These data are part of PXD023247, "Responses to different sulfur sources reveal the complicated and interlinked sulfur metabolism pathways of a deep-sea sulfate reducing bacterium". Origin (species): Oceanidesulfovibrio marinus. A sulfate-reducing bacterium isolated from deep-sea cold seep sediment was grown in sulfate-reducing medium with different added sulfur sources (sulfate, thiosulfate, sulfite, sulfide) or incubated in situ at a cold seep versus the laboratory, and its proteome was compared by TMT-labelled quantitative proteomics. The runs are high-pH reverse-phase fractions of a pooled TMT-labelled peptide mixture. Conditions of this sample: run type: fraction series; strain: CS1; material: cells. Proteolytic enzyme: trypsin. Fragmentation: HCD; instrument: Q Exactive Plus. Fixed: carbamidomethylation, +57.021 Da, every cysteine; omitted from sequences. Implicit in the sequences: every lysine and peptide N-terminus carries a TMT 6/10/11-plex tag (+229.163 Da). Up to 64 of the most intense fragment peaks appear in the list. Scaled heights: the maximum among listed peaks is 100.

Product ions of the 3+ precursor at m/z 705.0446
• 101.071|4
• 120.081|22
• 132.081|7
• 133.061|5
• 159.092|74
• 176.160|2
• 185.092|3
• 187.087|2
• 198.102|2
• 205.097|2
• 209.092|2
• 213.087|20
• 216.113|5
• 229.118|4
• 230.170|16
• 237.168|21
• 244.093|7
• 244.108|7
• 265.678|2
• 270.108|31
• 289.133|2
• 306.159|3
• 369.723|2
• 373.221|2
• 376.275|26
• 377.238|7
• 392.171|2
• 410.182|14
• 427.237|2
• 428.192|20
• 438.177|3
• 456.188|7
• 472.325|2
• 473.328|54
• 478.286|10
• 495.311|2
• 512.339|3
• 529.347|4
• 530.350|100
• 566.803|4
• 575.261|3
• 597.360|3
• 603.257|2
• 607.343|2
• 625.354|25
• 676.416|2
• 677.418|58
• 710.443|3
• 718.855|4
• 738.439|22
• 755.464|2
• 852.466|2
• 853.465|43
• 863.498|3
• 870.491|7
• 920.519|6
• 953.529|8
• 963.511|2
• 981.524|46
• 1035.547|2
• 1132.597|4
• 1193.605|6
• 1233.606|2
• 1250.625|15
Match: FTFLDQPDGWFGPK
Assignment confidence: 99%
Theoretical neutral mass: 2112.1086 Da
Error: +1.6 ppm
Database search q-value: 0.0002
Measured neutral mass: 2112.112 Da
Residues whose order the peaks leave open: none
Fragment ions: 376.275 = y1, 473.328 = y2, 237.168 = y2++, 530.350 = y3, 265.678 = y3++, 677.418 = y4, 863.498 = y5, 920.519 = y6, 1035.547 = y7, 1132.597 = y8, 566.803 = y8++, 377.238 = b1, 478.286 = b2, 625.354 = b3, 738.439 = b4, 853.465 = b5, 981.524 = b6, 1193.605 = b8, 1250.625 = b9, 512.339 = y3-H2O, 607.343 = b3-H2O, 963.511 = b6-H2O, 1233.606 = b9-NH3, 597.360 = a3, 710.443 = a4, 953.529 = a6, 185.092 = int. PD-CO, 205.097 = int. FG, 213.087 = int. PD, 216.113 = int. GW-CO, 229.118 = int. LD, 244.093 = int. DQ, 244.108 = int. GW, 270.108 = int. PDG, 456.188 = int. PDGW, 603.257 = int. PDGWF, 101.071 = Q immonium, 120.081 = F immonium, 159.092 = W immonium, 230.170 = cleaved tag